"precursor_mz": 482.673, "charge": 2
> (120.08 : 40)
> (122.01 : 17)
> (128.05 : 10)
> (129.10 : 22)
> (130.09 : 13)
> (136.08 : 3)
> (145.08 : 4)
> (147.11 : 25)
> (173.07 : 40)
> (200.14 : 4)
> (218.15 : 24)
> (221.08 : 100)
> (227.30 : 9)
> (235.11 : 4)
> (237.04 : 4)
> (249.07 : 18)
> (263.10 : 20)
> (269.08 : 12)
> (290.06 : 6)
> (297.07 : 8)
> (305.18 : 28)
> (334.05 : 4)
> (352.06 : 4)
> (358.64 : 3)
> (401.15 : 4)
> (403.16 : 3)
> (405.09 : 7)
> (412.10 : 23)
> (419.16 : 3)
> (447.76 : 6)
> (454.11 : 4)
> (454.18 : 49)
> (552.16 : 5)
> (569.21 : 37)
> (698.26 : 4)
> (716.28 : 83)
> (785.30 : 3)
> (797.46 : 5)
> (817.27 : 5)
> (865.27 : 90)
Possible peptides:
#1 VC(+45.99)FDC(+45.99)SAK, probability 99%
Mods: methylthio (MMTS) blocking on C2 and methylthio (MMTS) blocking on C5 | Elemental formula: C38H61N9O12S4 | Monoisotopic mass: 963.3323 Da | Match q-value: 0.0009 | Residues the ladder does not order: none
Fragment matches: 147.11 y1; 218.15 y2; 305.18 y3; 454.18 y4; 569.21 y5; 716.28 y6; 358.64 y6 2+; 865.27 y7; 249.07 b2; 129.10 y1-H2O; 130.09 y1-NH3; 200.14 y2-H2O; 698.26 y6-H2O; 221.08 a2; 235.11 FD-CO internal; 237.04 C(+45.99)S internal; 263.10 FD internal; 269.08 C(+45.99)F-CO internal; 297.07 C(+45.99)F internal; 334.05 DC(+45.99)S-H2O internal; 352.06 DC(+45.99)S internal; 412.10 C(+45.99)FD internal; 120.08 imm F

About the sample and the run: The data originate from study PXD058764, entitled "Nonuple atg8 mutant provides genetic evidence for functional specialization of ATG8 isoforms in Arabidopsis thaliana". This one is from Arabidopsis thaliana. The sample: strain: Col-0; material: seedlings, 7-day-old; extract: streptavidin pull-down of biotinylated proteins, on-bead trypsin digest. Proteins were proteolysed with trypsin. These are HCD spectra acquired on Orbitrap Exploris 480.